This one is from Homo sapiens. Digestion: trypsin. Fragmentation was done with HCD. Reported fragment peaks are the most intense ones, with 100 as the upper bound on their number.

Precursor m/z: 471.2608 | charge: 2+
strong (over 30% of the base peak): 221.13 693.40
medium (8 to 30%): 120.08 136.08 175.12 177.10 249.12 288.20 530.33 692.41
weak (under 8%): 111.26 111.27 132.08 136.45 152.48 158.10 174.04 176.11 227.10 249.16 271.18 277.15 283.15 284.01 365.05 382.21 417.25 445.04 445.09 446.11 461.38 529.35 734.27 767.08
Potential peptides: {"TFYLQ[+0.9840]LR": "99%"}
Calculated monoisotopic mass: 940.5018 Da | Error: +5.5 ppm | Bond coverage: 5 of 6 | Source protein: Golgi-associated RAB2 interactor protein 5A (GARIN5A, Q6IPT2) | Position in protein: 208-214 | Protein's organism: Homo sapiens | Precursor neutral mass: 940.507 Da | Order not shown by the fragments: T1-F2
Identified fragments: 221.13 = a2, 693.40 = y5, 288.20 = y2, 120.08 = imm F, 530.33 = y4, 249.12 = b2, 136.08 = imm Y, 175.12 = y1, 158.10 = y1-NH3, 417.25 = y3, 249.16 = int(YL-CO), 277.15 = int(YL), 271.18 = y2-NH3